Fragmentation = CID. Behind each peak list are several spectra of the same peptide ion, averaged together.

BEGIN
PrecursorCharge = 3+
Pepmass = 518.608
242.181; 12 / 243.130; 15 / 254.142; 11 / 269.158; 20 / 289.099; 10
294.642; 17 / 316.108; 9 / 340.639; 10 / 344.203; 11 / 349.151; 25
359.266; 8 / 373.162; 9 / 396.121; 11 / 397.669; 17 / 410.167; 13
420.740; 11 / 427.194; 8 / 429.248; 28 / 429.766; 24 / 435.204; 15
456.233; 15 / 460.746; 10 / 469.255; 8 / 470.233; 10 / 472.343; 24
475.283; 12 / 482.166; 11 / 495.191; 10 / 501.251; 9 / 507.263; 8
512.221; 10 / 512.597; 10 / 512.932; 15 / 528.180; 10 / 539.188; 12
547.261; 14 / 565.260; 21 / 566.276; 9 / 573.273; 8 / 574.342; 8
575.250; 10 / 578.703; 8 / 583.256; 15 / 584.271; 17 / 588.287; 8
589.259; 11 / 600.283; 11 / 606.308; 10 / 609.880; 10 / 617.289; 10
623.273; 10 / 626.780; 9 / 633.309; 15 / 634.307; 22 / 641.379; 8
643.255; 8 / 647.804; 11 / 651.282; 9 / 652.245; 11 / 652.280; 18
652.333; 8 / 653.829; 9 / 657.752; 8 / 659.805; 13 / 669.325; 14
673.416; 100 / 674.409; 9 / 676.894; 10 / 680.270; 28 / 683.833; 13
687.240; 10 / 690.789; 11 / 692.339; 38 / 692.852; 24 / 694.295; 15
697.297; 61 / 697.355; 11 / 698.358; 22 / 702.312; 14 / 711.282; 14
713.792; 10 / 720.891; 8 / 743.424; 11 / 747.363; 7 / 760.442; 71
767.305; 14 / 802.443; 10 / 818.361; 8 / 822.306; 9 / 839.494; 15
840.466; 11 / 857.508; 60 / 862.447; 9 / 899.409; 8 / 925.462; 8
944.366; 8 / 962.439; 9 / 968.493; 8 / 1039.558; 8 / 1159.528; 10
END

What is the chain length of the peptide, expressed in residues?
It contains 15 residues.

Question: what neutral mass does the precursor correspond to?
Evaluating 3 × (m/z − 1.00728) gives 1552.802 Da.

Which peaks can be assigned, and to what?
359.266 → y_3 +VLK
472.343 → y_4 +L
673.416 → y_6 +NS
760.442 → y_7 +S
857.508 → y_8 +P
429.248 → y_8^2
692.339 → y_13^2
512.221 → b_5
583.256 → b_6 +A
697.297 → b_7 +N
349.151 → b_7^2
647.804 → b_13^2
242.181 → y_2-H2O
743.424 → y_7-NH3
839.494 → y_8-H2O
840.466 → y_8-NH3
420.740 → y_8-NH3^2
683.833 → y_13-NH3^2
633.309 → b_7-CH4SO
680.270 → b_7-NH3
340.639 → b_7-NH3^2
589.259 → b_12-H2O^2
512.597 → p-H2O^3
512.932 → p-NH3^3
674.409 → y_6 isotope
692.852 → y_13^2 isotope

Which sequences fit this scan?
1) GIGHM(+15.99)ANPSNSLVLK (high, 99%)

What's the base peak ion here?
The ion y_6 accounts for m/z 673.416: the last 6 residues (NSLVLK), charge 1+.

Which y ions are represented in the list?
y3, y4, y6, y7, y8 and y13.

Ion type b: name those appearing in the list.
b5, b6, b7 and b13.